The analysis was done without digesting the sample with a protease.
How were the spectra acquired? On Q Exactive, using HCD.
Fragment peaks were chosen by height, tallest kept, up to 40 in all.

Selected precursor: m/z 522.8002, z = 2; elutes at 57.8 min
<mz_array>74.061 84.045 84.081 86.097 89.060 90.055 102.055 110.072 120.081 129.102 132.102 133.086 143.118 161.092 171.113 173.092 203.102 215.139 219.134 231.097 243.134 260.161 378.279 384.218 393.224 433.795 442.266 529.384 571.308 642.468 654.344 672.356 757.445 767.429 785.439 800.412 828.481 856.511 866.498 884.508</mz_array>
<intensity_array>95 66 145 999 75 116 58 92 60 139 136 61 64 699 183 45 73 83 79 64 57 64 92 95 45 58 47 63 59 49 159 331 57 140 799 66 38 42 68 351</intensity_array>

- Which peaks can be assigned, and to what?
  L/I immonium 86.097
b7+ 785.439
y2+ 161.092
b8+ 884.508
b6+ 672.356
int. VA 171.113
b6-H2O+ 654.344
K-NH3 immonium 84.081
b7-H2O+ 767.429
y1+ 90.055
b7-H2O++ 384.218
T immonium 74.061
int. TI 215.139
int. ET-CO 203.102
b8-H2O+ 866.498
E-H2O immonium 84.045
int. ET 231.097
y3+ 260.161
int. VA-CO 143.118
b5+ 571.308
E immonium 102.055
a7+ 757.445
int. IE 243.134
b4+ 442.266
b7++ 393.224
a8+ 856.511

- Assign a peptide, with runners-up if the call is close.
  KEAIETIVAA
ID confidence: near certain, 99%

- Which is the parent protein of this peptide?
  Guanine nucleotide-binding protein G(s) subunit alpha isoforms short (GNAS, P63092), residues 100 to 109.

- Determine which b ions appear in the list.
  b4, b5, b6, b7 and b8.

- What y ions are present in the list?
  y1, y2 and y3.

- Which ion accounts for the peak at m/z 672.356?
  m/z 672.356: b6+, the first 6 residues (KEAIET), charge 1+.